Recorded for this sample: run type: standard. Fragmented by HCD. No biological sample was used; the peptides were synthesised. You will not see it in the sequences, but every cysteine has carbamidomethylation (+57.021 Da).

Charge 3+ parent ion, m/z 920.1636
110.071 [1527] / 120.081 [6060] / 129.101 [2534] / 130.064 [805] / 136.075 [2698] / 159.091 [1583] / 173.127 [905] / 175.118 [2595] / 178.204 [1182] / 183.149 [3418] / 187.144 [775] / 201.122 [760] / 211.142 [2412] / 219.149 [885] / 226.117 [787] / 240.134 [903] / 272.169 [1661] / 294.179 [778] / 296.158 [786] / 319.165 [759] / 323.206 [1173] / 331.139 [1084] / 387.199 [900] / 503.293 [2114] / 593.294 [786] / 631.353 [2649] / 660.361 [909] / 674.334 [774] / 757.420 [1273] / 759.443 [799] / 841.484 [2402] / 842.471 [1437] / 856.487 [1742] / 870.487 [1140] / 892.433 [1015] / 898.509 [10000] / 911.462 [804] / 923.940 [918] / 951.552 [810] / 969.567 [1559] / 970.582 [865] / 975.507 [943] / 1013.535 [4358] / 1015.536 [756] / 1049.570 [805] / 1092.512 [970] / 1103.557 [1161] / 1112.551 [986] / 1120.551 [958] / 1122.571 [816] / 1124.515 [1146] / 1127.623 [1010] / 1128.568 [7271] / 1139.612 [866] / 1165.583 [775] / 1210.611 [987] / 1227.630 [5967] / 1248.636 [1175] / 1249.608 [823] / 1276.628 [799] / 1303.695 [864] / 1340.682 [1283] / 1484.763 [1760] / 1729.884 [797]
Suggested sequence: LPPKTSVFVTGFGSIVDDGPIQNTLR, strong, 90%
Modified residues: none
Precursor neutral mass: 2757.469 Da
Peaks accounted for: y1 at 175.118, y4 at 503.293, y5 at 631.353, y7 at 841.484, y8 at 898.509, y9 at 1013.535, y10 at 1128.568, y11 at 1227.630, y14 at 1484.763, b2 at 211.142, b9 at 969.567, y11-NH3 at 1210.611, b9-H2O at 951.552, b15-H2O^2 at 757.420, a2 at 183.149, VT-CO internal at 173.127, VT internal at 201.122, PPK internal at 323.206, Imm-F at 120.081